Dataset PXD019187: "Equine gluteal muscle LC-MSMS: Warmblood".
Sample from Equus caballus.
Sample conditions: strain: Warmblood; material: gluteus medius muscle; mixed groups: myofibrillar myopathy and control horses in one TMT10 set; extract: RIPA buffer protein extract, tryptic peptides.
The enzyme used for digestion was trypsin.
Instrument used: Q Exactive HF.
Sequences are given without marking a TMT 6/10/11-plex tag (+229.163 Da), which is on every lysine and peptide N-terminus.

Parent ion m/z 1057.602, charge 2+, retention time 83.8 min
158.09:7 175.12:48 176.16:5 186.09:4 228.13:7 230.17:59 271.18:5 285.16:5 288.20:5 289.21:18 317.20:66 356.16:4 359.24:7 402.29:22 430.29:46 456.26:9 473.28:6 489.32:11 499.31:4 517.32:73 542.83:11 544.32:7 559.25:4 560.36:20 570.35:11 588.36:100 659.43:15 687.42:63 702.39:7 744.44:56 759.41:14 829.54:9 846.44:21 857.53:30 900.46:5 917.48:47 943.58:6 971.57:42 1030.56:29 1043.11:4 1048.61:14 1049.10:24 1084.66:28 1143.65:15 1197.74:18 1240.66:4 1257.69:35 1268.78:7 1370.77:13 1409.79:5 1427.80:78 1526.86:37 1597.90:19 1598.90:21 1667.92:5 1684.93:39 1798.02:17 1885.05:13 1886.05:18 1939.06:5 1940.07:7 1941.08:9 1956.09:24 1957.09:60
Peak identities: y1-17 158.09 | y1 175.12 | internal AN 186.09 | internal LN 228.13 | intact tag 230.17 | y2-17 271.18 | internal GLN 285.16 | y2 288.20 | a1 289.21 | b1 317.20 | y3 359.24 | a2 402.29 | b2 430.29 | y4-17 456.26 | y4 473.28 | a3 489.32 | b3-18 499.31 | b3 517.32 | y5 544.32 | a4 560.36 | b4-18 570.35 | b4 588.36 | a5 659.43 | b5 687.42 | y7 702.39 | b6 744.44 | y8 759.41 | a7 829.54 | y9 846.44 | b7 857.53 | y10-17 900.46 | y10 917.48 | a8 943.58 | b8 971.57 | y11 1030.56 | precursor-18^2 1048.61 | precursor-17^2 1049.10 | b9 1084.66 | y12 1143.65 | b10 1197.74 | y13-17 1240.66 | y13 1257.69 | b11 1268.78 | y14 1370.77 | y15-18 1409.79 | y15 1427.80 | y16 1526.86 | y17 1597.90 | y17+i 1598.90 | y18-17 1667.92 | y18 1684.93 | y19 1798.02
Assignment: SLSAVGLNLIASGGTANALR
Assignment confidence: confident
Share of listed intensity explained: 89%
Bonds covered: 18 of 19
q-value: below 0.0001
Protein: Bifunctional purine biosynthesis protein ATIC (ATIC, F7C555)
Protein's organism: Equus caballus